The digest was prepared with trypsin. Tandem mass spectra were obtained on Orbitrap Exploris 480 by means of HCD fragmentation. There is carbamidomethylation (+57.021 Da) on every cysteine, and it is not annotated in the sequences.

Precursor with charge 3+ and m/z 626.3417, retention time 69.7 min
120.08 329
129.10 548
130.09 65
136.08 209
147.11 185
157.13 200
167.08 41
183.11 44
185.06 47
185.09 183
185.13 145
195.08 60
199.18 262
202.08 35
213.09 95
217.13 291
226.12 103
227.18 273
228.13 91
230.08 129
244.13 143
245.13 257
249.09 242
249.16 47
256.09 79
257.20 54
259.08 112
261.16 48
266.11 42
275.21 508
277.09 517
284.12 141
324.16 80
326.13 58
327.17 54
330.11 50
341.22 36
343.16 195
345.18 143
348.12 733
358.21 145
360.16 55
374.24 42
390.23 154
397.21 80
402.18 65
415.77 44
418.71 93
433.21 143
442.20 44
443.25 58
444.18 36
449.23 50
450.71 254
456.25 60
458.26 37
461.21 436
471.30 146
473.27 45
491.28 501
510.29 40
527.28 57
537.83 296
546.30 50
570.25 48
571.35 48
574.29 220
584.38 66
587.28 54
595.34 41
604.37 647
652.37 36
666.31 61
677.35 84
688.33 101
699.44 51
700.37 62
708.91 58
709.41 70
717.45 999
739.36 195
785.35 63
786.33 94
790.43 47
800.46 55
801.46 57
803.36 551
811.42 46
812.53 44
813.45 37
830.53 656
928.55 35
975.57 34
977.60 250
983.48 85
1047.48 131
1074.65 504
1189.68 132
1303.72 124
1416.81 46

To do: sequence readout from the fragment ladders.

The precursor at m/z 626.3417, charge 3+, has a neutral mass of 1876.003 Da.

y series read C-terminus first; origin at water plus a proton (19.018):
y1 147.11: +128.09 = K
y2 275.21: +128.10 = K
y3 390.23: +115.02 = D
y4 491.28: +101.05 = T
y5 604.37: +113.09 = L/I
y6 717.45: +113.08 = L/I
y7 830.53: +113.08 = L/I
y8 977.60: +147.07 = F
y9 1074.65: +97.05 = P
y10 1189.68: +115.03 = D
y11 1303.72: +114.04 = N
y12 1416.81: +113.09 = L/I
From the last y ion to the intact peptide (MH+): 460.20 = residues not identified by this step

For the b series, read from the N-terminus and start from a proton (1.007):
b2 277.09: +276.08 = a gap, perhaps E + M(+15.99)
b3 348.12: +71.03 = A
b4 461.21: +113.09 = L/I
b5 574.29: +113.08 = L/I
b6 688.33: +114.04 = N
b7 803.36: +115.03 = D
b9 1047.48: +244.12 = a gap, perhaps F + P, or L/I + M

Together the steps give [gap 276.08]ALLNDPFLLLTDKK, with each open stretch written as its mass. L is written for L/I.

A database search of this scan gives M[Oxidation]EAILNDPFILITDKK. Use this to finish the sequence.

276.08 Da is M[Oxidation]E, whose residues add up to 276.078.
The peptide's calculated mass is 1876.002 Da.

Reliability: 0.99
Annotation:
y(1): 147.11
y(2): 275.21
y(3): 390.23
y(4): 491.28
y(5): 604.37
y(6): 717.45
y(7): 830.53
y(7)(2+): 415.77
y(8): 977.60
y(9): 1074.65
y(9)(2+): 537.83
y(10): 1189.68
y(10)(2+): 595.34
y(11): 1303.72
y(11)(2+): 652.37
y(12): 1416.81
y(12)(2+): 708.91
b(2): 277.09
b(3): 348.12
b(4): 461.21
b(5): 574.29
b(6): 688.33
b(7): 803.36
b(9): 1047.48
y(1)-H2O: 129.10
y(1)-NH3: 130.09
y(2)-H2O: 257.20
y(4)-H2O: 473.27
y(6)-H2O: 699.44
y(7)-H2O: 812.53
b(2)-CH4SO: 213.09
b(2)-H2O: 259.08
b(3)-CH4SO: 284.12
b(3)-H2O: 330.11
b(4)-CH4SO: 397.21
b(5)-CH4SO: 510.29
b(7)-CH4SO: 739.36
b(7)-H2O: 785.35
b(7)-NH3: 786.33
b(9)-CH4SO: 983.48
a(2): 249.09
a(4): 433.21
a(5): 546.30
internal AI-CO: 157.13
internal AI: 185.13
internal IL-CO: 199.18
internal ND-CO: 202.08
internal PF-CO: 217.13
internal IL: 227.18
internal LN: 228.13
internal ND: 230.08
internal DK: 244.13
internal PF: 245.13
internal FI: 261.16
internal TDK-H2O: 327.17
internal ILN: 341.22
internal LND: 343.16
internal TDK: 345.18
internal PFI: 358.21
internal DPF: 360.16
internal FIL: 374.24
internal LITD: 443.25
internal ILND: 456.25
internal ITDK: 458.26
internal PFIL: 471.30
internal PFILI: 584.38
Imm-F: 120.08
y(12)(2+)+i: 709.41